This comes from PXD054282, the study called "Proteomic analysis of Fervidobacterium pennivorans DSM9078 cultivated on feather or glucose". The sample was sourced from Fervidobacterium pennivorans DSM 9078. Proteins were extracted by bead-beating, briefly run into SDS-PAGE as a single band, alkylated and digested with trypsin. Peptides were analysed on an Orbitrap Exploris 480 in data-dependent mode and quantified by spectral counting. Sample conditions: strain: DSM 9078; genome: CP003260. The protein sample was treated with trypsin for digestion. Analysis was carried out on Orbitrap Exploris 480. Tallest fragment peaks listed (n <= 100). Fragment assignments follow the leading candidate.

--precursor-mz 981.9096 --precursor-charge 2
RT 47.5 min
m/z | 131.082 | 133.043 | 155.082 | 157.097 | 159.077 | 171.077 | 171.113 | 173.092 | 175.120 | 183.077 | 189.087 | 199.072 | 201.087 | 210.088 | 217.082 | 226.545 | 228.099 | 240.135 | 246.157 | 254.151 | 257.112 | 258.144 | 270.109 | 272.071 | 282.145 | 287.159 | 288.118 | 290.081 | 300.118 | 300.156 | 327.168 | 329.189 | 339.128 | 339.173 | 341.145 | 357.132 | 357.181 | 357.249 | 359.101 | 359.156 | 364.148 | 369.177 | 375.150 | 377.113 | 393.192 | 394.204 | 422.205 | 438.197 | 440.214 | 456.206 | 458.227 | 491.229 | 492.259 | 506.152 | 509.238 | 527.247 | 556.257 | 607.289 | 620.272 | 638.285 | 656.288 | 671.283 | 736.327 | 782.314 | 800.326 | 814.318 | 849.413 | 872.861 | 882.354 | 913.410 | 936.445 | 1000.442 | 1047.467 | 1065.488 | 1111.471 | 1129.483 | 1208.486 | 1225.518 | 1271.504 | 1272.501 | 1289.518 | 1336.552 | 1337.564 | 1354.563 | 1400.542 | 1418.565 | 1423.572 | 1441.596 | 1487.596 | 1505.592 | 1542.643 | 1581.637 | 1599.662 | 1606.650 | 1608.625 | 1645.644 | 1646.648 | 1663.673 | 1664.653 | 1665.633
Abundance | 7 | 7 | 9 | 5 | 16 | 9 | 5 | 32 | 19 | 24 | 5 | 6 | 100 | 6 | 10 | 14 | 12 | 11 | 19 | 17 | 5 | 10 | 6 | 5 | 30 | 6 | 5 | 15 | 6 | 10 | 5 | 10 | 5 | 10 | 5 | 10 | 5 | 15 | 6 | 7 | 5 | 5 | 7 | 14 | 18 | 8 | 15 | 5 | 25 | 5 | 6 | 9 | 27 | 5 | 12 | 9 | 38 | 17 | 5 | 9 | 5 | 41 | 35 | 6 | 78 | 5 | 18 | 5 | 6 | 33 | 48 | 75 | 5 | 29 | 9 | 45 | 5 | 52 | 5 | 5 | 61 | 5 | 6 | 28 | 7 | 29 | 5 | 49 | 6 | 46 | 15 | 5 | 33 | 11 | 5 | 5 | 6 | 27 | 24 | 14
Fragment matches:
int. GT-CO: 131.082
imm C(cam): 133.043
int. VG: 157.097
int. GT: 159.077
int. TS-H2O: 171.077
int. AV: 171.113
a_2: 173.092
y_1: 175.120
b_2-H2O: 183.077
int. TS: 189.087
int. SE-H2O: 199.072
b_2: 201.087
int. SE: 217.082
int. VGT-H2O: 240.135
y_2: 246.157
int. VGT: 258.144
int. EC(+57.02)-H2O: 272.071
b_3-H2O: 282.145
int. EC(+57.02): 290.081
b_3: 300.156
b_4: 357.181
int. SEC(+57.02)-H2O: 359.101
int. GTSE: 375.150
int. SEC(+57.02): 377.113
y_3: 393.192
b_5-H2O: 440.214
b_5: 458.227
y_4-CH4SO: 492.259
b_6-H2O: 527.247
y_4: 556.257
y_5-CH4SO: 607.289
b_7-H2O: 656.288
y_5: 671.283
y_6-CH4SO: 736.327
y_6-H2O: 782.314
y_6: 800.326
y_7-CH4SO: 849.413
y_15-H2O^2+: 872.861
y_7: 913.410
y_8-CH4SO: 936.445
y_8: 1000.442
y_9-CH4SO: 1065.488
y_9-H2O: 1111.471
y_9: 1129.483
y_10-CH4SO: 1225.518
y_10-H2O: 1271.504
y_10-NH3: 1272.501
y_10: 1289.518
y_11-CH4SO: 1354.563
y_11-H2O: 1400.542
y_11: 1418.565
y_12-CH4SO: 1441.596
y_12: 1505.592
y_13-CH4SO: 1542.643
y_14-CH4SO: 1599.662
y_13: 1606.650
y_14-H2O: 1645.644
y_14-NH3: 1646.648
y_14: 1663.673
Proposed sequence: EAVGTSEC(+57.02)ESIEDYM(+15.99)AR 99%
Mods: carbamidomethylation on C8 and oxidation on M15; Monoisotopic mass: 1961.7983 Da; Mass error: +3.2 ppm; Intensity explained: 80%; Cleavages seen: 15 of 16; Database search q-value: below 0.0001; Source protein: NADH:ubiquinone oxidoreductase, NADH-binding (51 kD) subunit (Ferpe_0861, H9UBT2); Residues: 158-174; Peptide ends: one end was not made by the enzyme; Order not fixed by the main ion series: E1-A2